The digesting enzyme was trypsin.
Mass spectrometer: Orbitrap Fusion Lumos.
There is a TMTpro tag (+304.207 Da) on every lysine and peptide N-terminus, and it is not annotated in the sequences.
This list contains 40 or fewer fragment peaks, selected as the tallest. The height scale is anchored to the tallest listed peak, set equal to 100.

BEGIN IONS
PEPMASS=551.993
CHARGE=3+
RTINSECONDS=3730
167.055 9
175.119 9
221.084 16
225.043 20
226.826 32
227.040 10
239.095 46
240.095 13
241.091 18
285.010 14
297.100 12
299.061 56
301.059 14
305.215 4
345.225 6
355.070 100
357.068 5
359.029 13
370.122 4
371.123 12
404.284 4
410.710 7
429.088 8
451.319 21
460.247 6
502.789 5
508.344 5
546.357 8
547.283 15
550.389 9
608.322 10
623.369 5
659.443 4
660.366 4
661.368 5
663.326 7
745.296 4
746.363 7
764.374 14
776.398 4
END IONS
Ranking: {"ENDTINLVK": "very likely"}
Elemental formula: C60[13C]14H126N14[15N]4O23
Bond coverage: 4 of 8
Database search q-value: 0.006
Observed mass: 1652.957 Da
Assignments: 451.319 -> y1, 550.389 -> y2, 663.326 -> b3, 764.374 -> b4, 746.363 -> b4-H2O, 305.215 -> cleaved tag